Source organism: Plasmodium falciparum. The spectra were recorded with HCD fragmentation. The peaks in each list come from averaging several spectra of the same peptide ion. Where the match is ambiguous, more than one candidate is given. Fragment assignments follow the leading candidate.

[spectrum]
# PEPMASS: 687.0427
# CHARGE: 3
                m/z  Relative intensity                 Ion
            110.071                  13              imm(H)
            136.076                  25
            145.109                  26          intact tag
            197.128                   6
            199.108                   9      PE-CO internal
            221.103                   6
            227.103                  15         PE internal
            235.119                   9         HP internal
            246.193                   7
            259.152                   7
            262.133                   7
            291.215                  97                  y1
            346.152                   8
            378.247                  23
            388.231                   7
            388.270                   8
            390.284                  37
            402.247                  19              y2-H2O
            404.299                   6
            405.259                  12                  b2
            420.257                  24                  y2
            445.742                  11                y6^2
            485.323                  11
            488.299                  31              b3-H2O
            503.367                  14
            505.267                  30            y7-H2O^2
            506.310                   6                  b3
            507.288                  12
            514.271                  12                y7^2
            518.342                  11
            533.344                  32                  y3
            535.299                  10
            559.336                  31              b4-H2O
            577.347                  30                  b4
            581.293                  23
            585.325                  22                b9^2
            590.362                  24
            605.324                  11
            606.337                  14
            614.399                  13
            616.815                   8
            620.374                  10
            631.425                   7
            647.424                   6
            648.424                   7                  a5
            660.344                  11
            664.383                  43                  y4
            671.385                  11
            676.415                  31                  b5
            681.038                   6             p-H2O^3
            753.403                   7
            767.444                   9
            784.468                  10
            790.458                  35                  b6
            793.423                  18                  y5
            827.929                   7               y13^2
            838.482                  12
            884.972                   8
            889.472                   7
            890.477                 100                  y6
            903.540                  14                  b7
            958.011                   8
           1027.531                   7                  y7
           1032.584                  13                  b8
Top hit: [+144.1021]-FLTAVNLEHPEMLEK[+144.1021] 99%
Modifications: an iTRAQ 4-plex tag on the N-terminus and an iTRAQ 4-plex tag on K15
Formula: C88[13C]6H151N21[15N]2O26S
Cleavages seen: 13 of 14
Order taken from the database: F1-L2